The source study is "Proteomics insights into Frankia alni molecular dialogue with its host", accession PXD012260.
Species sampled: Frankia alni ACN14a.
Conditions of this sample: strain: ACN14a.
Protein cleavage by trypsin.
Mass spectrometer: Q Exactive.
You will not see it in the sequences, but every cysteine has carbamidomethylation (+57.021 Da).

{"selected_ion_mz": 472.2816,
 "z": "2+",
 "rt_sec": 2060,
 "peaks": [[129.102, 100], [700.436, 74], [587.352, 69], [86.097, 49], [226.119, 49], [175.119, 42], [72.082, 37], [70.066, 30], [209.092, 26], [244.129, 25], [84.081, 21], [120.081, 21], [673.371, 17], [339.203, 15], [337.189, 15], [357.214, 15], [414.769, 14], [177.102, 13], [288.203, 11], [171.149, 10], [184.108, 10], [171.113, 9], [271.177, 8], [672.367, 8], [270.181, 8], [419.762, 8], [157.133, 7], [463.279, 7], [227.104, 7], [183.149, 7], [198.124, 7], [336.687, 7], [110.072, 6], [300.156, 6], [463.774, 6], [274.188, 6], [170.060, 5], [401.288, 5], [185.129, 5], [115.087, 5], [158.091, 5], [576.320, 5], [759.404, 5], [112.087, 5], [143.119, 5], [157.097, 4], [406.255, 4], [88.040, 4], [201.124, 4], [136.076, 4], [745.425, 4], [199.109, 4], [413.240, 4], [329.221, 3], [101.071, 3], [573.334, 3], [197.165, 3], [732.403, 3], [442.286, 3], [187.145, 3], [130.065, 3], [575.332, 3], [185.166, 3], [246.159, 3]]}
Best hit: DKLDALIR
Assignment confidence: probable, 90%
Could also be: DKLLDALR [unlikely, 10%]
Another sequence also explains some of the peaks.
Modifications: none
Calculated monoisotopic mass: 942.5498 Da
Mass error: -1.3 ppm
Bond coverage: 6 of 7
Protein match: Acetolactate synthase small subunit (ilvH, Q0RDI7)
Protein positions: 130-137
Taxon: Frankia alni
Order not shown by the fragments: D4-A5
Peaks accounted for (first sequence): y6 = 700.44 | y5 = 587.35 | L/I immonium = 86.10 | b2-H2O = 226.12 | y1 = 175.12 | b2 = 244.13 | K-NH3 immonium = 84.08 | b3-H2O = 339.20 | b3 = 357.21 | y7++ = 414.77 | y2 = 288.20 | y2-NH3 = 271.18 | internal AL-CO = 157.13 | precursor-H2O++ = 463.28 | b2-NH3 = 227.10 | internal LDA = 300.16 | precursor-NH3++ = 463.77 | y3 = 401.29 | internal AL = 185.13 | y1-NH3 = 158.09 | R-NH3 immonium = 112.09 | y7-NH3++ = 406.26 | a1 = 88.04 | internal LDAL = 413.24 | a3 = 329.22